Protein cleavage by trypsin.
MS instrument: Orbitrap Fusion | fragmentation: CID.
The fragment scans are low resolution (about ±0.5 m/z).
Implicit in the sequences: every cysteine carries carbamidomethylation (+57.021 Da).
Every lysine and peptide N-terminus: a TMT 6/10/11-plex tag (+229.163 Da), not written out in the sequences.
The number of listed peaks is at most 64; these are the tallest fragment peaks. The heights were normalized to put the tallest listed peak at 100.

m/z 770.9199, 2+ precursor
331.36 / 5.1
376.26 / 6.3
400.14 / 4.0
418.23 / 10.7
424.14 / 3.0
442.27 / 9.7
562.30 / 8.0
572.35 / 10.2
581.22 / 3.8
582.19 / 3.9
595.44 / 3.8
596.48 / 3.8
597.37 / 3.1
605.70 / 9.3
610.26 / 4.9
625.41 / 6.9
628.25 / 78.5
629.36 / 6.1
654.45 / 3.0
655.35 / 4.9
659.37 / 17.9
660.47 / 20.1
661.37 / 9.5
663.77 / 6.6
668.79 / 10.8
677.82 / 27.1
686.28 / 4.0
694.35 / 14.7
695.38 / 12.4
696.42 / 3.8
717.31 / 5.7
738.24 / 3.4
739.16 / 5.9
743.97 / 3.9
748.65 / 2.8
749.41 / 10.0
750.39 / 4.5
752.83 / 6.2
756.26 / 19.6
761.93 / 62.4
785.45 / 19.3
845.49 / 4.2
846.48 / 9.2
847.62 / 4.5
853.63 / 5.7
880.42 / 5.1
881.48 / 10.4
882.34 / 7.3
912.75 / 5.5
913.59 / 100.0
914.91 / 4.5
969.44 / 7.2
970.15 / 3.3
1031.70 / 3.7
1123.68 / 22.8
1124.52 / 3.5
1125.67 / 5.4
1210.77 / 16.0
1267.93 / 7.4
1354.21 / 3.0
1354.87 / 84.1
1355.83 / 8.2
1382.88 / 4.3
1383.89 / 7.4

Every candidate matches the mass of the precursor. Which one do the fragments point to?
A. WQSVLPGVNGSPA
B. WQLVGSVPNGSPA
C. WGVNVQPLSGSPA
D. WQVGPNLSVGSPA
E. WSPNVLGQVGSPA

(C)

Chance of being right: 0.99
Ions assigned:
mz,ion
331.36,y4
418.23,y5
628.25,y7
756.26,y8
969.44,y10
1125.67,y12
572.35,b3
686.28,b4
785.45,b5
913.59,b6
1123.68,b8
1210.77,b9
1354.87,b11
400.14,y5-18
610.26,y7-18
761.93,p-18^2
629.36,y7 13C
1124.52,b8 13C
1355.83,b11 13C